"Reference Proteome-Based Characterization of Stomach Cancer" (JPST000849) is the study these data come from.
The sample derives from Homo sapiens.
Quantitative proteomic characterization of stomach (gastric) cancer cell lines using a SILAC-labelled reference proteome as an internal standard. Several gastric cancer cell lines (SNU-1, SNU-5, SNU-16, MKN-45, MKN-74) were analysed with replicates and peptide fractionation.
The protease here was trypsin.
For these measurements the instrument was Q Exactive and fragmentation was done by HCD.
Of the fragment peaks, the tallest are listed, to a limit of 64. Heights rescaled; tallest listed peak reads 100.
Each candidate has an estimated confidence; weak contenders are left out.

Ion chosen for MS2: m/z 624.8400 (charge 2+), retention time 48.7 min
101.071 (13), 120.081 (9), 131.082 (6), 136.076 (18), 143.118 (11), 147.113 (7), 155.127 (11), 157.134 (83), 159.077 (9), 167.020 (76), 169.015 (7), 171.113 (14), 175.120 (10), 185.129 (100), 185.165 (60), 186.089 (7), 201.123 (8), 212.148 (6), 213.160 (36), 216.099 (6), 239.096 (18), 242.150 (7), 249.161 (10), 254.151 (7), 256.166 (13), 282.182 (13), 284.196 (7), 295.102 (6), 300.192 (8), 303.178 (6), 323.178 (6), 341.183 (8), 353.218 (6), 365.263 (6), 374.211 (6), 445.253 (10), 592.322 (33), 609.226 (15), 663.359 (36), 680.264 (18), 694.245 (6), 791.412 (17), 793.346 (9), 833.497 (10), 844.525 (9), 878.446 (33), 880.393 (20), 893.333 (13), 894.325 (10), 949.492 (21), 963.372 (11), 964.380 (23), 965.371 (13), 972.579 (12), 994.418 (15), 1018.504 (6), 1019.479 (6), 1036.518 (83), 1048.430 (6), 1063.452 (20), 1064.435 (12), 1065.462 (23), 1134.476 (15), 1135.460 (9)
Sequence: VLSASQAFAAQR
Confidence: firm, 99%
PTMs: none | Precursor mass error: +2.6 ppm | Cleavages seen: 10 of 11 | Protein match: 1-acyl-sn-glycerol-3-phosphate acyltransferase epsilon (AGPAT5, Q9NUQ2) | Position in protein: 184-195 | Organism: Homo sapiens | Order not shown by the fragments: V1-L2
Labelled peaks:
immonium Q: 101.071
immonium F: 120.081
y1+: 175.120
a2+: 185.165
b2+: 213.160
b3-H2O+: 282.182
b3+: 300.192
y2+: 303.178
b4-H2O+: 353.218
y3+: 374.211
y4+: 445.253
y5+: 592.322
y6+: 663.359
y7+: 791.412
y8+: 878.446
y9+: 949.492
y10-H2O+: 1018.504
y10+: 1036.518